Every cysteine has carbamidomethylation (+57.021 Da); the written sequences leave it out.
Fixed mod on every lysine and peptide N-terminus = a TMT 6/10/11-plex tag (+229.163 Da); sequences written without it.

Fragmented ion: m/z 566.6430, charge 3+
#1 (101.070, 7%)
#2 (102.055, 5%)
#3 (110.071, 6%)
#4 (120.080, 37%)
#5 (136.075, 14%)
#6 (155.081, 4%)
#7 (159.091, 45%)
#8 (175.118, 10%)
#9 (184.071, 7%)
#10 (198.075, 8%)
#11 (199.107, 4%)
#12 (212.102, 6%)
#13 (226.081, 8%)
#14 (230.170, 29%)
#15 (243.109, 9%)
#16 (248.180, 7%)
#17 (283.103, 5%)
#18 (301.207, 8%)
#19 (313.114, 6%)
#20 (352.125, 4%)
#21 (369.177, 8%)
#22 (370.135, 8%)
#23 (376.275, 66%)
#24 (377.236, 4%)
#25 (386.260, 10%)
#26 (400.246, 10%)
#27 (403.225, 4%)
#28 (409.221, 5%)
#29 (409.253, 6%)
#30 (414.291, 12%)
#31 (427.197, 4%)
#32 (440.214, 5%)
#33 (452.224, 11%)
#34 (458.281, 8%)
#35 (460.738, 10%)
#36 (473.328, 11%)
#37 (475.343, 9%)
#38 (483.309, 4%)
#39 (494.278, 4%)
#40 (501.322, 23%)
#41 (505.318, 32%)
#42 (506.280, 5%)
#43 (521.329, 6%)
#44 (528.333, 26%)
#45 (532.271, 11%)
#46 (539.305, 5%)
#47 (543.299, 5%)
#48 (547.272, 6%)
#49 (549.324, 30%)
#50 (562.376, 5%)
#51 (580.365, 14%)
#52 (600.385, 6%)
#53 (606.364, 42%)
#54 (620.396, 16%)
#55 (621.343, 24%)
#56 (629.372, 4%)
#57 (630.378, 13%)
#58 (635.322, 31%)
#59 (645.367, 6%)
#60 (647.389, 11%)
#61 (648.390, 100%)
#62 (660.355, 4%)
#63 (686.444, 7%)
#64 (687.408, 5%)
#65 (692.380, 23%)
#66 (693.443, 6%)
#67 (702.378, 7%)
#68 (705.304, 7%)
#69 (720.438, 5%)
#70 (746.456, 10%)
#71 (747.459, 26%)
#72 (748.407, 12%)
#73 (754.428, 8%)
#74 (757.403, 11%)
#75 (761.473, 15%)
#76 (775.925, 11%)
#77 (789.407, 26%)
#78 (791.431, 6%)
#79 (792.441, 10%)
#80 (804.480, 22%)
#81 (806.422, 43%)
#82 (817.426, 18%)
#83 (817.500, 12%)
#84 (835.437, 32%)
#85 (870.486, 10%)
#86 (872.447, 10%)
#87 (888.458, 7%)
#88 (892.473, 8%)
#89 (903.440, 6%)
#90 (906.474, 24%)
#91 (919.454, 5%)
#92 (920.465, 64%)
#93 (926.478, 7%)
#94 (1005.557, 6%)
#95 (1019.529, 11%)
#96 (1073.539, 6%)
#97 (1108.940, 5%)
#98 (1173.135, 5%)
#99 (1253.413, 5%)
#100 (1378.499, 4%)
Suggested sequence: FEELSAWTEK [near certain]
Chemical formula: C73[13C]8H122N14[15N]2O23
Theoretical neutral mass: 1696.9078 Da
Error: -0.4 ppm
Backbone bonds with an ion: 9 of 9
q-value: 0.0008
Species: Felis catus
Precursor neutral mass: 1696.907 Da
Order not shown by the fragments: none
Assignments: 102.055: imm E | 120.080: imm F | 159.091: imm W | 230.170: whole tag | 376.275: y(1) | 377.236: b(1) | 505.318: y(2) | 506.280: b(2) | 606.364: y(3) | 635.322: b(3) | 748.407: b(4) | 792.441: y(4) | 817.426: b(5)-H2O | 835.437: b(5) | 888.458: b(6)-H2O | 906.474: b(6)

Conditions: The biological source of the sample is Felis catus. Sample conditions: material: kidney cortex. Proteolysis: trypsin. Acquired on Orbitrap Fusion Lumos.